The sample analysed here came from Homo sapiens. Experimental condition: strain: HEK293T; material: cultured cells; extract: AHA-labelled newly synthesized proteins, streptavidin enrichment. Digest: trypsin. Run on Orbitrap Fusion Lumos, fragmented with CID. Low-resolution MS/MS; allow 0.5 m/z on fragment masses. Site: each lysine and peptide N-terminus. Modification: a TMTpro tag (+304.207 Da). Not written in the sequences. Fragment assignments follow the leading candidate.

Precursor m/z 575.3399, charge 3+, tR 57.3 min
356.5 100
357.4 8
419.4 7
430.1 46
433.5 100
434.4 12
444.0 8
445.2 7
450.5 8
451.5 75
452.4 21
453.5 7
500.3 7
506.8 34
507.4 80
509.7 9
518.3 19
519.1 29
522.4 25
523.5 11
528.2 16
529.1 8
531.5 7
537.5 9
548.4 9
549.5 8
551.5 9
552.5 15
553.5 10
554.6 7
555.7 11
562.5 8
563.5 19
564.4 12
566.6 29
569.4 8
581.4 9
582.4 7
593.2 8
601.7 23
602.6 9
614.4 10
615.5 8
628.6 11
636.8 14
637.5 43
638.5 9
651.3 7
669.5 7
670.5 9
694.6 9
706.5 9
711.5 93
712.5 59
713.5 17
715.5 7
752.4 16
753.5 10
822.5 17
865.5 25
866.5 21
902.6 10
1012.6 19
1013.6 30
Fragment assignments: 451.5 y1, 614.4 y2, 711.5 y3, 356.5 y3²⁺, 430.1 y4²⁺, 628.6 y8²⁺, 752.4 b4, 865.5 b5, 433.5 b5²⁺, 1012.6 b6, 506.8 b6²⁺, 452.4 y1 iso1, 753.5 b4 iso1
Top hit: YVANLFPYK picked at isotope +1 (0.90); or FSTLLM(ox)M(ox)LK (0.05)
The evidence is split between these peptides.
Modified residues: only the fixed ones; Chemical formula: C72[13C]14H129N13[15N]4O19; Calculated monoisotopic mass: 1722.0002 Da; Explained intensity: 43%; Neutral mass: 1722.998 Da (M+1 peak)